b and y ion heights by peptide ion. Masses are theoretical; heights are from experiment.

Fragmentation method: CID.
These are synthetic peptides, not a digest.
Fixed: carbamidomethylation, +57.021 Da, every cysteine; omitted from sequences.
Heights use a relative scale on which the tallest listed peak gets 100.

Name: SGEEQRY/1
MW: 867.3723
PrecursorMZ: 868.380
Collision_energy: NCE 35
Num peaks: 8
338.182 6 y(2)
403.146 8 b(4)
466.241 100 y(3)
531.205 10 b(5)
595.283 78 y(4)
687.306 64 b(6)
724.326 6 y(5)
781.348 8 y(6)

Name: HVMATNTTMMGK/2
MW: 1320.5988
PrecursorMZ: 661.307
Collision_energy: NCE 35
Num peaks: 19
204.134 1 y(2)
237.135 19 b(2)
335.175 3 y(3)
368.175 3 b(3)
439.212 3 b(4)
466.215 3 y(4)
540.260 1 b(5)
567.263 3 y(5)
654.303 1 b(6)
668.311 1 y(6)
782.354 3 y(7)
856.398 2 b(8)
883.401 9 y(8)
954.438 19 y(9)
987.439 5 b(9)
1085.479 100 y(10)
1118.479 6 b(10)
1175.501 3 b(11)
1184.547 13 y(11)

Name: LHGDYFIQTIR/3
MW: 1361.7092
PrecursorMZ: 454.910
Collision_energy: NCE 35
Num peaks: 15
175.119 3 y(1)
251.150 1 b(2)
259.158 10 y(4)++
288.203 6 y(2)
315.700 16 y(5)++
367.169 16 b(6)++
389.251 32 y(3)
423.711 100 b(7)++
487.740 24 b(8)++
517.309 87 y(4)
538.264 7 b(9)++
586.262 6 b(5)
630.393 8 y(5)
733.330 59 b(6)
846.414 10 b(7)

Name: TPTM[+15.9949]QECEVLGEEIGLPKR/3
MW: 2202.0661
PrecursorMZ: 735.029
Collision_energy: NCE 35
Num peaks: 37
257.179 2 y(4)++
285.690 2 y(5)++
300.155 8 b(3)
303.214 2 y(2)
342.232 5 y(6)++
400.267 42 y(3)
406.753 8 y(7)++
447.191 7 b(4)
471.274 5 y(8)++
499.785 24 y(9)++
513.351 25 y(4)
556.327 27 y(10)++
570.372 100 y(5)
575.249 4 b(5)
605.861 21 y(11)++
670.383 18 y(12)++
683.456 41 y(6)
704.292 18 b(6)
750.398 12 y(13)++
812.499 21 y(7)
814.919 19 y(14)++
864.323 7 b(7)
878.949 45 y(15)++
941.541 15 y(8)
952.466 26 y(16)++
993.365 36 b(8)
998.563 48 y(9)
1002.990 44 y(17)++
1014.984 3 b(18)++
1051.516 3 y(18)++
1092.434 48 b(9)
1111.647 15 y(10)
1205.518 21 b(10)
1210.715 2 y(11)
1262.539 5 b(11)
1391.582 4 b(12)
1520.624 4 b(13)

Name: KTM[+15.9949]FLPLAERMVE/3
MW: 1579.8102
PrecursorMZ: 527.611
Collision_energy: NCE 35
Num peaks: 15
247.129 2 y(2)
319.173 2 b(5)++
367.679 9 y(6)++
424.241 3 b(7)++
459.760 5 b(8)++
472.747 7 y(8)++
534.270 2 y(4)
602.331 5 b(10)++
637.338 7 b(5)
663.313 6 y(5)
667.852 18 b(11)++
717.386 100 b(12)++
734.350 8 y(6)
847.434 4 y(7)
944.487 2 y(8)

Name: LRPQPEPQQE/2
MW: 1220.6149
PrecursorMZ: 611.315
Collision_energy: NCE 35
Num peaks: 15
270.192 42 b(2)
276.119 13 y(2)
473.759 7 b(8)++
495.304 48 b(4)
501.230 69 y(4)
537.788 100 b(9)++
554.773 3 y(9)++
592.357 4 b(5)
721.399 92 b(6)
727.326 36 y(6)
818.452 2 b(7)
855.384 1 y(7)
946.510 34 b(8)
952.437 92 y(8)
1074.569 2 b(9)

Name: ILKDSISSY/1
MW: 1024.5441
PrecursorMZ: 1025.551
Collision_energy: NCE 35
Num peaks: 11
355.270 3 b(3)
469.229 1 y(4)
470.297 23 b(4)
556.261 2 y(5)
557.329 19 b(5)
670.413 100 b(6)
671.288 2 y(6)
757.445 44 b(7)
799.383 57 y(7)
844.477 75 b(8)
912.467 5 y(8)

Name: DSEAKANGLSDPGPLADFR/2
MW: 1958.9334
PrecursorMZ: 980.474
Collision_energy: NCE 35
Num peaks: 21
322.187 7 y(2)
403.146 1 b(4)
437.214 1 y(3)
602.278 3 b(6)
716.321 3 b(7)
718.388 2 y(6)
775.410 1 y(7)
779.405 2 y(15)++
814.923 4 y(16)++
872.462 100 y(8)
886.427 3 b(9)
922.961 11 y(18)++
973.458 1 b(10)
1074.521 5 y(10)
1088.485 60 b(11)
1187.605 2 y(11)
1244.627 4 y(12)
1358.670 5 y(13)
1429.707 6 y(14)
1523.734 1 b(16)
1638.761 7 b(17)

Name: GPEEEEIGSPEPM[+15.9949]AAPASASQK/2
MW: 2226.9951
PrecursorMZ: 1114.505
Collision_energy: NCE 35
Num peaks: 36
362.203 5 y(3)
413.167 2 b(4)
433.241 2 y(4)
520.273 6 y(5)
537.766 2 y(11)++
542.209 6 b(5)
591.310 2 y(6)
671.252 9 b(6)
688.362 77 y(7)
694.330 1 y(14)++
722.840 2 y(15)++
759.400 17 y(8)
779.383 2 y(16)++
784.336 20 b(7)
830.437 8 y(9)
841.357 10 b(8)
908.425 4 y(18)++
928.389 31 b(9)
972.946 2 y(19)++
977.472 1 y(10)
1025.442 2 b(10)
1074.525 64 y(11)
1154.485 21 b(11)
1203.567 4 y(12)
1300.620 100 y(13)
1387.652 30 y(14)
1398.573 4 b(13)
1444.674 83 y(15)
1469.610 9 b(14)
1540.647 51 b(15)
1557.758 16 y(16)
1686.800 6 y(17)
1708.737 7 b(17)
1795.769 2 b(18)
1866.806 5 b(19)
1953.838 2 b(20)

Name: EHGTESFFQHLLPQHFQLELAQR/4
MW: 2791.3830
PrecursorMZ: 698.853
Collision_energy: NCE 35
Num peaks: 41
267.109 2 b(2)
374.215 2 y(3)
487.299 5 y(4)
502.780 6 y(8)++
554.221 1 b(5)
571.309 6 y(9)++
577.321 11 y(14)+++
596.953 3 b(15)+++
600.757 3 b(10)++
616.341 7 y(5)
620.008 2 y(15)+++
635.339 5 y(10)++
641.253 2 b(6)
645.976 7 b(16)+++
657.299 6 b(11)++
669.030 2 y(16)+++
683.865 39 y(11)++
688.662 3 b(17)+++
718.053 3 y(17)+++
726.357 2 b(18)+++
729.425 9 y(6)
740.407 30 y(12)++
747.064 25 y(18)+++
762.367 2 b(13)++
769.371 3 b(19)+++
788.321 2 b(7)
790.078 15 y(19)+++
796.949 17 y(13)++
807.066 2 b(20)+++
823.761 9 y(20)+++
826.397 2 b(14)++
830.745 3 b(21)+++
842.768 100 y(21)+++
857.484 13 y(7)
865.478 15 y(14)++
873.431 3 b(22)+++
894.926 3 b(15)++
935.389 2 b(8)
1003.042 2 y(16)++
1004.552 7 y(8)
1063.448 1 b(9)

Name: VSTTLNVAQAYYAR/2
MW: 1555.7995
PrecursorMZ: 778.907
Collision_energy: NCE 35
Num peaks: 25
246.156 5 y(2)
389.203 1 b(4)
409.219 37 y(3)
502.287 7 b(5)
528.267 1 y(9)++
572.283 32 y(4)
616.330 5 b(6)
635.333 3 y(11)++
643.320 29 y(5)
685.857 10 y(12)++
715.398 22 b(7)
729.373 2 y(13)++
771.378 31 y(6)
786.436 2 b(8)
842.416 100 y(7)
914.494 8 b(9)
941.484 21 y(8)
985.531 12 b(10)
1055.527 59 y(9)
1148.595 18 b(11)
1168.611 9 y(10)
1269.659 4 y(11)
1311.658 5 b(12)
1370.706 2 y(12)
1382.695 3 b(13)